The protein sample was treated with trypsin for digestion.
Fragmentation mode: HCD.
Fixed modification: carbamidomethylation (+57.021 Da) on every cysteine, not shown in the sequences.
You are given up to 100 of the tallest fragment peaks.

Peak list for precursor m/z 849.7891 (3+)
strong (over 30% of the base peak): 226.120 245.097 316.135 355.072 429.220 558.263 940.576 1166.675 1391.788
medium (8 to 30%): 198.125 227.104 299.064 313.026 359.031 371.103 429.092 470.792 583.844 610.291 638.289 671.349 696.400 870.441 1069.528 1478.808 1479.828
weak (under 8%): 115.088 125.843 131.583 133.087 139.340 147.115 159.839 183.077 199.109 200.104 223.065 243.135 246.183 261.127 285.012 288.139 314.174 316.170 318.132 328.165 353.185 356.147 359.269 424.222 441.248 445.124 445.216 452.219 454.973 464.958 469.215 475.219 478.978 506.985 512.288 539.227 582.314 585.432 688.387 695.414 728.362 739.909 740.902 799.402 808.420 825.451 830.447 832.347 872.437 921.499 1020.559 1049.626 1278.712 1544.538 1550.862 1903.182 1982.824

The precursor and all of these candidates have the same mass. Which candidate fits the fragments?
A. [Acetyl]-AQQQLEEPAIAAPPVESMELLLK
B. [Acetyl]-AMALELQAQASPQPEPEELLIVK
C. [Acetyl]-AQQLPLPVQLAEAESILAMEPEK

Best fit: B
How many b and y ions does each candidate match? 1 for A, 20 for B and 1 for C.

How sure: almost certain, 99%
Matched peaks: {"y(1)": 147.115, "internal PQ-CO": 198.125, "internal PE-CO": 199.109, "internal QA": 200.104, "internal PQ": 226.120, "internal PE": 227.104, "internal LE": 243.135, "b(2)": 245.097, "y(2)": 246.183, "a(3)": 288.139, "internal ALE": 314.174, "b(3)": 316.135, "internal MAL": 316.170, "internal QAQ": 328.165, "internal EPE": 356.147, "y(3)": 359.269, "b(4)": 429.220, "internal LQAQ": 441.248, "internal MALE": 445.216, "internal PQPE": 452.219, "y(8)^2": 470.792, "b(5)": 558.263, "internal PEELL": 582.314, "y(10)^2": 583.844, "y(5)": 585.432, "b(6)": 671.349, "y(12)^2": 696.400, "y(13)^2": 739.909, "b(7)": 799.402, "y(15)-H2O^2": 830.447, "b(8)": 870.441, "y(8)": 940.576, "b(10)": 1069.528, "y(10)": 1166.675, "y(12)": 1391.788, "y(13)": 1478.808}